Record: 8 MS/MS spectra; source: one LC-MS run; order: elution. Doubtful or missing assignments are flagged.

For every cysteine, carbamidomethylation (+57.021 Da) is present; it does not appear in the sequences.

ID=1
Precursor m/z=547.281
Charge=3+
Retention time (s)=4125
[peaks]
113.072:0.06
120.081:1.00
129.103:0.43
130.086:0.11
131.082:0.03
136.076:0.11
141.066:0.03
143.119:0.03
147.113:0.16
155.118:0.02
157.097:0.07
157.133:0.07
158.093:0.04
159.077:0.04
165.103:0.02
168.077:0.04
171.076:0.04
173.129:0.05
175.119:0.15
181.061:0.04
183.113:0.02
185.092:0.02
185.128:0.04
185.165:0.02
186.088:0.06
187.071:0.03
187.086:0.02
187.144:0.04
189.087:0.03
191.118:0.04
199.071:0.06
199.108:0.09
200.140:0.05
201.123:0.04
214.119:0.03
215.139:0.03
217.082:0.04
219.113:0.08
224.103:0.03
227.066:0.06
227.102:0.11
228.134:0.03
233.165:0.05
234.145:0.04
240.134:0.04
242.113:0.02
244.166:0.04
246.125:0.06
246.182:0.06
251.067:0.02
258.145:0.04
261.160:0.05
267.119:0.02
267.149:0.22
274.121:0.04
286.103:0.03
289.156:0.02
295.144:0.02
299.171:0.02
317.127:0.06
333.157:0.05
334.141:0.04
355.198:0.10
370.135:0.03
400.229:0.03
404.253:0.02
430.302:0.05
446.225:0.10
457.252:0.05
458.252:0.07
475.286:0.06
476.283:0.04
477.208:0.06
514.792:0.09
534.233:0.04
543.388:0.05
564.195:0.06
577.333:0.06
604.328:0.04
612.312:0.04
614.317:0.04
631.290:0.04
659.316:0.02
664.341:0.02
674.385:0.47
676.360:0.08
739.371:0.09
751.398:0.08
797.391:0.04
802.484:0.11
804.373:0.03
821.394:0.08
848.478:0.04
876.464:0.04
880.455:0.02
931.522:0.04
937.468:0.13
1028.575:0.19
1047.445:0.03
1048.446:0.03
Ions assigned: y1 +R 175.12, y4 +TTV 476.28, y5 +T 577.33, y6 +P 674.39, y7 +K 802.48, y8 +E 931.52, y9 +P 1028.58, y9^2 514.79, b2 +FF 295.14, y1-NH3 158.09, y12-NH3^2 664.34, a2 267.15, int QGM 317.13, int FQG 333.16, int PEK 355.20, Imm-F 120.08
Best candidate: FFQGMPEKPTTTVR isolated at M+1 [probable, 85%]
Theoretical neutral mass: 1637.8236 Da
Share of listed intensity explained: 38%

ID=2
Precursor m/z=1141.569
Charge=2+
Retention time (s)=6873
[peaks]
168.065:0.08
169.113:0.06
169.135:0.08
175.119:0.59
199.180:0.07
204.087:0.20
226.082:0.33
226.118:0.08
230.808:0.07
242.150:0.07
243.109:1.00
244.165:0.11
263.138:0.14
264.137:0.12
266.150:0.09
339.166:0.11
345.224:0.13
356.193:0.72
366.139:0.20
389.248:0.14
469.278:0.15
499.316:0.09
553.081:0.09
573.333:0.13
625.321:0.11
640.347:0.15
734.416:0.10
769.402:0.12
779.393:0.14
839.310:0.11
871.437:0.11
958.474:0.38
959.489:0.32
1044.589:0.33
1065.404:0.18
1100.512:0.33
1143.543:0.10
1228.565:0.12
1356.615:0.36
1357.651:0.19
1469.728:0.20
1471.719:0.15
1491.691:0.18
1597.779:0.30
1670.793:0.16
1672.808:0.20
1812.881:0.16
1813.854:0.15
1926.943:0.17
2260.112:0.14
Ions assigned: y1 +R 175.12, y3 +TL 389.25, y5 +HN 640.35, y6 +E 769.40, y9 +MEA 1100.51, y10 +Q 1228.57, y11 +Q 1356.62, y12 +L 1469.73, y13 +Q 1597.78, y15 +SQ(deam) 1813.85, y16 +L 1926.94, b2 +NQ 243.11, b3 +I 356.19, b4 +L 469.28, b2-NH3 226.08, b3-NH3 339.17, int QI 242.15
Best candidate: NQILSQ(deam)QLQQMEAEHNTLR [likely, 65%]; else NQILSQQLQQMEAEHNTLR isolated at M+1 [unlikely, 30%]

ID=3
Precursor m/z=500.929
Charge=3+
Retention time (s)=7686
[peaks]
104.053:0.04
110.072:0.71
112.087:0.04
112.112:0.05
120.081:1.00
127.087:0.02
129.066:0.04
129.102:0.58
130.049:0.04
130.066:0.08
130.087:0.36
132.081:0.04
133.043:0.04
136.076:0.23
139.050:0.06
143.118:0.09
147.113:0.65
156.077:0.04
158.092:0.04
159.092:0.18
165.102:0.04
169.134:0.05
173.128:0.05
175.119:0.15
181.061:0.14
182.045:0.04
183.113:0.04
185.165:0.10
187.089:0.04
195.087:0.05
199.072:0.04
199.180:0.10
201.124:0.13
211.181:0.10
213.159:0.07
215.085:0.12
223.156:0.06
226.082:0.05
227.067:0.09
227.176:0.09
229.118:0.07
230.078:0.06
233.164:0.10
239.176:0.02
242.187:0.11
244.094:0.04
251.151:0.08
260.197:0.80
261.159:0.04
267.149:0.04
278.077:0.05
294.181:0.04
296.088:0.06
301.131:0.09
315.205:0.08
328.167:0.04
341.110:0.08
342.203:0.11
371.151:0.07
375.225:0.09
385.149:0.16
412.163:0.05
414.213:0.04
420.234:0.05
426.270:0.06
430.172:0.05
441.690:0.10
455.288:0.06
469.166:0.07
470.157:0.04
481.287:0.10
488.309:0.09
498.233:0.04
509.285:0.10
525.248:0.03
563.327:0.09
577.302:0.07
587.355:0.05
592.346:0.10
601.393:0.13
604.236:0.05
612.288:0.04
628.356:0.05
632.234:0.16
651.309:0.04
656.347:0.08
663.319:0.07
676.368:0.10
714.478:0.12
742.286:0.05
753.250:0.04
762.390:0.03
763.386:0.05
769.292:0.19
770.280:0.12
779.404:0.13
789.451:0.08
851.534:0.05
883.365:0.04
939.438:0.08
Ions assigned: y1 +K 147.11, y2 +I 260.20, y3 +D 375.23, y4 +L 488.31, y5 +L 601.39, y6 +I 714.48, y7 +H 851.53, y7^2 426.27, b2 +QN(deam) 244.09, y1-H2O 129.10, y1-NH3 130.09, y2-H2O 242.19, b2-H2O 226.08, b2-NH3 227.07, b3-NH3 341.11, b4-H2O 469.17, b4-NH3 470.16, b5-H2O 632.23, b6-H2O 769.29, b6-NH3 770.28, b6-H2O^2 385.15, b7-NH3 883.37, b7-H2O^2 441.69, b8-H2O^2 498.23, b10-H2O^2 612.29, int IL-CO 199.18, int LD-CO 201.12, int HI-CO 223.16, int IL 227.18, int LD 229.12, int N(deam)N 230.08, int HI 251.15, int YH 301.13, int LLD 342.20, int EYH-H2O 412.16, int YHI 414.21, int EYH 430.17, int ILLD 455.29, Imm-H 110.07, Imm-Y 136.08
Best candidate: QN(deam)NEYHILLDIK [probable, 95%]
Theoretical neutral mass: 1499.7620 Da
Share of listed intensity explained: 56%

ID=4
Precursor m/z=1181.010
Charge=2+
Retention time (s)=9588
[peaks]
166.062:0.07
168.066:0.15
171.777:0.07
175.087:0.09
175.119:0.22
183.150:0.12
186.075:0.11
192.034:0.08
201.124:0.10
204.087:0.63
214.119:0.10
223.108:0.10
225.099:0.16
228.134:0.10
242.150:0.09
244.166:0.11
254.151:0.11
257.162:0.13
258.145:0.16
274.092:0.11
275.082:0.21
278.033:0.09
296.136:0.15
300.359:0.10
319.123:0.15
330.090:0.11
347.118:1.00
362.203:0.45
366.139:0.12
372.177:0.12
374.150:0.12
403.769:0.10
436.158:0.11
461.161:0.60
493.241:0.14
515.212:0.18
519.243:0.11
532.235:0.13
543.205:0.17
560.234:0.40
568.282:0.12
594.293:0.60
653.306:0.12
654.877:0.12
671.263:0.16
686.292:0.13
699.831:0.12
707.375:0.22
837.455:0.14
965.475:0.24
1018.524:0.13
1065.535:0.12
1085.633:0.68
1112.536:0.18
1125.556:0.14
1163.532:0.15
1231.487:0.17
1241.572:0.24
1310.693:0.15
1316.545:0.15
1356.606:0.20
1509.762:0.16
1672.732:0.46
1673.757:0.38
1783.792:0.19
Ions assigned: y3 +SQK 362.20, y4 +M 493.24, y5 +T 594.29, y6 +L 707.38, y8 +EE 965.48, y9 +F 1112.54, y10 +E 1241.57, y11 +D 1356.61, y14 +STQ 1672.73, b2 +WC 347.12, b3 +N 461.16, b4 +V 560.23, y2-H2O 257.16, y2-NH3 258.15, y15-NH3 1783.79, b4-NH3 543.21, b5-NH3 671.26, b10-NH3 1231.49, a2 319.12, a4 532.24, int NV 214.12, int VQ 228.13, int CN 275.08, int EEL 372.18, int CNV 374.15, int FEEL 519.24
Best candidate: WCNVQSTQDEFEELTMSQK isolated at M+1 [probable, 90%]
Theoretical neutral mass: 2359.0097 Da
Share of listed intensity explained: 53%

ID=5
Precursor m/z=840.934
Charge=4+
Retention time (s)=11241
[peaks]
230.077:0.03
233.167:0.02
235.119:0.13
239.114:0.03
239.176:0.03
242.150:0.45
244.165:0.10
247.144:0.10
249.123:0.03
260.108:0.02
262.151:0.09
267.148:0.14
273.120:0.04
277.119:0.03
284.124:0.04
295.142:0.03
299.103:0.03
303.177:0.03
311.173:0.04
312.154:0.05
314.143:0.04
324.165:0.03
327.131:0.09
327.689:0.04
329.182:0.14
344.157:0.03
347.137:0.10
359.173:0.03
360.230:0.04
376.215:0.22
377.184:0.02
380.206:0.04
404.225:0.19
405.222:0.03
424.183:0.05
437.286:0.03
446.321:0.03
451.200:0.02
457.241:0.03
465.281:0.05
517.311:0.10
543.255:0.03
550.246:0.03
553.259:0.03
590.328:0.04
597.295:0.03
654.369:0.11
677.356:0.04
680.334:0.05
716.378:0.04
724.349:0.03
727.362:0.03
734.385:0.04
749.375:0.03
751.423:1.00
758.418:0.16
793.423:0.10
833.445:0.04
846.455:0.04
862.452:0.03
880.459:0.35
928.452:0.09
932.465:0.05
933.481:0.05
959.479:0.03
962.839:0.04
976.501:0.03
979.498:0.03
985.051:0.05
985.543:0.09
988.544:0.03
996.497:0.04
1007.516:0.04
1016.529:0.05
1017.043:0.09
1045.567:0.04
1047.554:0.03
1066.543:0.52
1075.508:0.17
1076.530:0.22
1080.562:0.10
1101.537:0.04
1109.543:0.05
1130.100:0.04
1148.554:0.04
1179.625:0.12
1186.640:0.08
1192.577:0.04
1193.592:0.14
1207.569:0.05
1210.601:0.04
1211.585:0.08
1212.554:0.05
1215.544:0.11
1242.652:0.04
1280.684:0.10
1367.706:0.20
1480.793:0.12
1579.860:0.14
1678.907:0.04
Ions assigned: y2 +QR 303.18, y3 +T 404.23, y4 +I 517.31, y5 +H 654.37, y5^2 327.69, y6 +P 751.42, y6^2 376.22, y7 +E 880.46, y8 +W 1066.54, y9 +L 1179.63, y10 +T 1280.68, y11 +S 1367.71, y12 +L 1480.79, y13 +V 1579.86, y18^2 1080.56, y19^2 +V 1130.10, y20^2 +L 1186.64, b2 +LQ 242.15, b3 +S 329.18, b4 +Q 457.24, b10 1101.54, y7-H2O 862.45, b3-H2O 311.17, b3-NH3 312.15, int PH 235.12, int QM 260.11, int SGQ 273.12, int SHV 324.17, int QSQ 344.16, int SQM 347.14
Best candidate: LQSQMSGQQLVEQSHVVLSTLWEPHITQR isolated at M+1 [probable, 90%]
Theoretical neutral mass: 3358.7092 Da
Share of listed intensity explained: 55%

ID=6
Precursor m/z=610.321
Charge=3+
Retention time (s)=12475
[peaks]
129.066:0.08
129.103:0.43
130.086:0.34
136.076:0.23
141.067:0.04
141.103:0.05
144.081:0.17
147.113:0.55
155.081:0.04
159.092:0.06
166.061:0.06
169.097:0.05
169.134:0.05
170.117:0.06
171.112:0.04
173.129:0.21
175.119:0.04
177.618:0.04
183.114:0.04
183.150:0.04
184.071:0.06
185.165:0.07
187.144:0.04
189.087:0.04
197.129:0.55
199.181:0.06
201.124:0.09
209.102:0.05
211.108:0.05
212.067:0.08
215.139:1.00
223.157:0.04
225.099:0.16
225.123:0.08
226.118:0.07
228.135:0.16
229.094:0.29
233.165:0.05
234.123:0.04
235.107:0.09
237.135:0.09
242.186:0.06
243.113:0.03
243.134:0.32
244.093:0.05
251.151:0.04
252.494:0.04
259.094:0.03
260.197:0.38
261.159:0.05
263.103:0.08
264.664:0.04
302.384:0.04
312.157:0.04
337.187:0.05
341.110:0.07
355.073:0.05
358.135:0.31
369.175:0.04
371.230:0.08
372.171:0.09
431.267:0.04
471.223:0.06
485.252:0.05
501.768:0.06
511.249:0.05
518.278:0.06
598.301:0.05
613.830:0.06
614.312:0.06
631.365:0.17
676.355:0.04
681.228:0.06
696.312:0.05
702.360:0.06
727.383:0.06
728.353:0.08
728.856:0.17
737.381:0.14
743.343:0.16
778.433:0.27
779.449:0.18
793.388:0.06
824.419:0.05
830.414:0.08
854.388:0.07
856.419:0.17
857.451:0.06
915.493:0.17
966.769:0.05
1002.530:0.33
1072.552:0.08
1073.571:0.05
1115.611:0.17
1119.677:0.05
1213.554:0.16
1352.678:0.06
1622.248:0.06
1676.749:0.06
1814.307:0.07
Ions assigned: y1 +K 147.11, y2 +I 260.20, y4 +EE 518.28, y5 +L 631.37, y6 +F 778.43, y7 +H 915.49, y8 +S 1002.53, y8^2 501.77, y9 +L 1115.61, b2 +EL 243.13, y1-H2O 129.10, y1-NH3 130.09, y2-H2O 242.19, y3-H2O 371.23, y10-H2O^2 613.83, y10-NH3^2 614.31, y12-NH3^2 728.35, b2-H2O 225.12, b6-NH3 696.31, a2 215.14, int NNE 358.14, int INNE 471.22, int LSHF 485.25, y12-NH3^2 isotope 728.86
Best candidate: ELINNELSHFLEEIK isolated at M+1 [probable, 85%]
Theoretical neutral mass: 1826.9414 Da
Share of listed intensity explained: 46%

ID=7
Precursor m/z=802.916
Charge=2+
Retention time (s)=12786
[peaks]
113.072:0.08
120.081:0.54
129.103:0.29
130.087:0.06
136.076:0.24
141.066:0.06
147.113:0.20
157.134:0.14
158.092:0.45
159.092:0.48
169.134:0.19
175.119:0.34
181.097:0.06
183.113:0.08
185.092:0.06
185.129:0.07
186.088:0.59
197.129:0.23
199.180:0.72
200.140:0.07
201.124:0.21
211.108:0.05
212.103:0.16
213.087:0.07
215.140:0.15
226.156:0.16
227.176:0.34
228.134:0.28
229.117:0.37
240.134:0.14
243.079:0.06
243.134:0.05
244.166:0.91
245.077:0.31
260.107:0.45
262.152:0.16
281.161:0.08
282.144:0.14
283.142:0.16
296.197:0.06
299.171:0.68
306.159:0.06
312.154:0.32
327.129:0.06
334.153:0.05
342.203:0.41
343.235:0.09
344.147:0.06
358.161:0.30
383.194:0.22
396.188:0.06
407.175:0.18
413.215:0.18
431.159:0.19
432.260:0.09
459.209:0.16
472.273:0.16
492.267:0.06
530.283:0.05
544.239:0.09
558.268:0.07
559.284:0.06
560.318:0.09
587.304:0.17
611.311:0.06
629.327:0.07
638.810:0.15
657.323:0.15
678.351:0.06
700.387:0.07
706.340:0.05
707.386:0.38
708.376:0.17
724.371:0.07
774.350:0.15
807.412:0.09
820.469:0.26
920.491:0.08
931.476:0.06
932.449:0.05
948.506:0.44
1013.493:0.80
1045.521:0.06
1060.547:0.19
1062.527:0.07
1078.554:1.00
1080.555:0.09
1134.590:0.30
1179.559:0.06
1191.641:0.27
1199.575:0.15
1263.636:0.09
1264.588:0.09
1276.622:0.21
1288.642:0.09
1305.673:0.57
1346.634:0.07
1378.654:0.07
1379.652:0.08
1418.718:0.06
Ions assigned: y1 +R 175.12, y2 +S 262.15, y4 +GI 432.26, y5 +Q 560.32, y6 +F 707.39, y7 +L 820.47, y9 +EE 1078.55, y10 +I 1191.64, y11 +N 1305.67, b2 +NA 186.09, b3 +I 299.17, b4 +N 413.22, y9-H2O 1060.55, b3-H2O 281.16, b3-NH3 282.14, b4-NH3 396.19, a2 158.09, Imm-F 120.08
Best candidate: NAINIEELFQGISR isolated at M+1 [probable, 85%]
Theoretical neutral mass: 1602.8366 Da
Share of listed intensity explained: 31%
Further peaks fit a co-eluting peptide: LLDEWFTLDEVPK (2+, m/z 802.91): y1 147.11, b2 227.18, y2 244.17, b3 342.20, y3 343.24, y5 587.30, b5 657.32, y6 700.39, y8 948.51, y9 1134.59, y10 1263.64, y11 1378.65

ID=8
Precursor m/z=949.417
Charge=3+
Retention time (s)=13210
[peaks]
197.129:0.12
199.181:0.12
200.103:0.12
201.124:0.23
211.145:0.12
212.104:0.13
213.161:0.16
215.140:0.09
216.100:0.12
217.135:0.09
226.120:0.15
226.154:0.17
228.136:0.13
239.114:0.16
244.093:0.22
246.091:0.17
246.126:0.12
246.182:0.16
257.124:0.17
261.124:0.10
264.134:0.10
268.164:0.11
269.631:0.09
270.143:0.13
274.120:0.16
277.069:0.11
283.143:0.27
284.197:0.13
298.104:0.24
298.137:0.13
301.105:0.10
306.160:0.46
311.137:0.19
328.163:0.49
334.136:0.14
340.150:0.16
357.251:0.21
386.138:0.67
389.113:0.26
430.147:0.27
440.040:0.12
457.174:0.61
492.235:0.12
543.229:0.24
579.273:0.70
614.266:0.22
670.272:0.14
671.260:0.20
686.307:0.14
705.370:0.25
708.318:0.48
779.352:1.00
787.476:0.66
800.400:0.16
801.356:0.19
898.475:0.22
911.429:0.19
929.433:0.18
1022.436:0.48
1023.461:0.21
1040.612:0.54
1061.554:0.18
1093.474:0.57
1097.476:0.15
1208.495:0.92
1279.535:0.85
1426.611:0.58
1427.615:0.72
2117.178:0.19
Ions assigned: y2 +MR 306.16, y3 +W 492.24, y4 +S 579.27, y5 +E 708.32, y6 +A 779.35, y8 +NE 1022.44, y9 +A 1093.47, y10 +D 1208.50, y11 +A 1279.54, y12 +F 1426.61, b2 +QD 244.09, b7 801.36, b8 +Q 929.43, b3-NH3 340.15, b6-H2O 670.27, b6-NH3 671.26, a2 216.10, int QAQ 328.16, y12 isotope 1427.62
Best candidate: QDLEDSLQAQQYFADANEAESWMR isolated at M+1 [probable, 85%]
Theoretical neutral mass: 2844.2297 Da
Share of listed intensity explained: 46%

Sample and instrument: The material is from Homo sapiens. The sample: material: colon mucosa biopsy; clinical group: rheumatoid arthritis, gastrointestinal healthy; method: label-free LC-MS/MS, Q Exactive Plus, positive DDA. Proteolysis was carried out with trypsin. Precursors were fragmented using HCD.